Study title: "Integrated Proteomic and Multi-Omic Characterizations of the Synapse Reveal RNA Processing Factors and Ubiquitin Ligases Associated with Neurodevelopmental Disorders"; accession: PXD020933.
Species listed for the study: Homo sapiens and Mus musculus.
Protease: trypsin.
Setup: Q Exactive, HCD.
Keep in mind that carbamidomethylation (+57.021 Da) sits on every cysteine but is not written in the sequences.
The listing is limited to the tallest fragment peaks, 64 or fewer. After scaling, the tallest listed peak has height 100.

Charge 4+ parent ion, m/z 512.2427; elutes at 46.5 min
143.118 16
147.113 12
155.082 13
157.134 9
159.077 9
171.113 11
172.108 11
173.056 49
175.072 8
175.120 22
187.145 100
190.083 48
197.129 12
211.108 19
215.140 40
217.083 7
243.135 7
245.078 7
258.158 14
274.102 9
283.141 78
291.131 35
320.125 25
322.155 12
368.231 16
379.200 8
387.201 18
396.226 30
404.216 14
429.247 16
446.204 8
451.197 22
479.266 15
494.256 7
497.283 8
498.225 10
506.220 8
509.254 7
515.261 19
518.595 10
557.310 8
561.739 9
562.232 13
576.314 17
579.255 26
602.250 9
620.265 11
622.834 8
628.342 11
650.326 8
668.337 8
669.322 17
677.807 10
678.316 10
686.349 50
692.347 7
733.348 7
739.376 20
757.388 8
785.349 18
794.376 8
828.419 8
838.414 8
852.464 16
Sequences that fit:
1) TLEDEAKTHEAQ(deam)IQEM(ox)R	80%
Labelled peaks:
a2 187.145
b2 215.140
y4 579.255
y3 451.197
y1 175.120
y4-CH4SO 515.261
y3-CH4SO 387.201
y2-CH4SO 258.158
y4-NH3 562.232
b2-H2O 197.129
y2 322.155
y5-CH4SO 628.342
b12 2+ 677.807
y13 2+ 794.376
y7-CH4SO 828.419
y6-CH4SO 757.388
y5 692.347